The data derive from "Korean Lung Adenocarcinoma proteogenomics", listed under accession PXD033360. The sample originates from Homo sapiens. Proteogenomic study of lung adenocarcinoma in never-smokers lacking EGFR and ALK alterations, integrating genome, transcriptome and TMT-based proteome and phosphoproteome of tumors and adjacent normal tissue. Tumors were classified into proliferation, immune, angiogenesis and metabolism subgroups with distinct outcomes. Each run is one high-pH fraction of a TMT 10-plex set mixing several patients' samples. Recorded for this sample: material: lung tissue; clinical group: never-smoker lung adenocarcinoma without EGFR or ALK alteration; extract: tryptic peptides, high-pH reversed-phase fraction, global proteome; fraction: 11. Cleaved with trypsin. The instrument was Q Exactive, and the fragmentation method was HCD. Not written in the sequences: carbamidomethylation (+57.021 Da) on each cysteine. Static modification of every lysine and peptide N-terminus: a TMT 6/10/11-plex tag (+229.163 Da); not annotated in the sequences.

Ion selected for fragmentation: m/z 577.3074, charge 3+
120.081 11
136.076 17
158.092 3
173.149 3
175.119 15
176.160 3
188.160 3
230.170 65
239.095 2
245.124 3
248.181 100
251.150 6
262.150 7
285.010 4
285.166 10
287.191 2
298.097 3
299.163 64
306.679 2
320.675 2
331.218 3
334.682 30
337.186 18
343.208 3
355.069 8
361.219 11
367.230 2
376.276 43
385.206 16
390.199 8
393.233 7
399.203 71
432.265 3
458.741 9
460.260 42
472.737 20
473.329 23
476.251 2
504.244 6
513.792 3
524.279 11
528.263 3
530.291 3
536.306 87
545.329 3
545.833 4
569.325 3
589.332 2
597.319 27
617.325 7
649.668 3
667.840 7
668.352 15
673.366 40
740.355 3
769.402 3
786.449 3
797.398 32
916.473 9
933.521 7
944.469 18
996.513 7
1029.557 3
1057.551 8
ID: TEHAEFLHCK
P(correct): 0.99
Molecular formula: C71[13C]8H122N18[15N]2O21S | Bond coverage: 9 of 9 | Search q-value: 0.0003 | From protein: Dynamin-2 (DNM2, P50570) | Protein's organism: Homo sapiens | Precursor neutral mass: 1728.900 Da
Peak identities:
120.081 11 immonium F
136.076 17 ?
158.092 3 ?
173.149 3 ?
175.119 15 ?
176.160 3 ?
188.160 3 ?
230.170 65 whole tag
239.095 2 ?
245.124 3 ?
248.181 100 ?
251.150 6 int. LH
262.150 7 ?
285.010 4 ?
285.166 10 ?
287.191 2 ?
298.097 3 int. HC
299.163 64 b3²⁺
306.679 2 ?
320.675 2 ?
331.218 3 b1
334.682 30 b4²⁺
337.186 18 y3²⁺
343.208 3 ?
355.069 8 ?
361.219 11 ?
367.230 2 ?
376.276 43 y1
385.206 16 ?
390.199 8 b5-H2O²⁺
393.233 7 ?
399.203 71 b5²⁺
432.265 3 a2
458.741 9 ?
460.260 42 b2
472.737 20 b6²⁺
473.329 23 ?
476.251 2 ?
504.244 6 ?
513.792 3 ?
524.279 11 ?
528.263 3 ?
530.291 3 ?
536.306 87 y2
545.329 3 ?
545.833 4 ?
569.325 3 a3
589.332 2 ?
597.319 27 b3
617.325 7 ?
649.668 3 ?
667.840 7 ?
668.352 15 b4
673.366 40 y3
740.355 3 ?
769.402 3 a5
786.449 3 y4
797.398 32 b5
916.473 9 a6
933.521 7 y5
944.469 18 b6
996.513 7 ?
1029.557 3 a7
1057.551 8 b7